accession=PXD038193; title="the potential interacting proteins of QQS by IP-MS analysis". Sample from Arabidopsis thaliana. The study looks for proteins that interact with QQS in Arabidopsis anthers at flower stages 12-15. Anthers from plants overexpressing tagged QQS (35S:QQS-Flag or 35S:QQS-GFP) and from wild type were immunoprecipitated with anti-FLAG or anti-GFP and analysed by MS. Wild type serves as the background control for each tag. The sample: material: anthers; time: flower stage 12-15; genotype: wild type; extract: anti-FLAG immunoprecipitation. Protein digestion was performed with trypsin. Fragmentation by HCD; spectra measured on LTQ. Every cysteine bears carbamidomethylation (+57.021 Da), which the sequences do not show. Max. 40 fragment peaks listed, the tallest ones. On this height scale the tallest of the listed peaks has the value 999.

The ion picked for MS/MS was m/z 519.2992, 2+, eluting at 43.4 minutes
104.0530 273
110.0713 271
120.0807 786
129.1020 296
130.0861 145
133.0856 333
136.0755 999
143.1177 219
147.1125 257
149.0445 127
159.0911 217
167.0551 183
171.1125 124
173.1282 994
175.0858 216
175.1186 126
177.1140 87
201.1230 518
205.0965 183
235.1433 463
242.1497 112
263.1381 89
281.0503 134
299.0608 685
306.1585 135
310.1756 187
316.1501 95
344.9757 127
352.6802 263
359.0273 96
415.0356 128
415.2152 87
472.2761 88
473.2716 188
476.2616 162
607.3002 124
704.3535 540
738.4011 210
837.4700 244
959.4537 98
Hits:
1. SLVSDLIYK | 99%
Mods: none | Error: +3.3 ppm | Neutral mass: 1036.584 Da | Order not shown by the fragments: S1-L2, S4-I7
Peak annotations:
129.1020,y1-H2O
130.0861,y1-NH3
136.0755,Y immonium
147.1125,y1
173.1282,a2
201.1230,b2
310.1756,y2
316.1501,internal-SDL
415.2152,internal-LVSD
738.4011,y6
837.4700,y7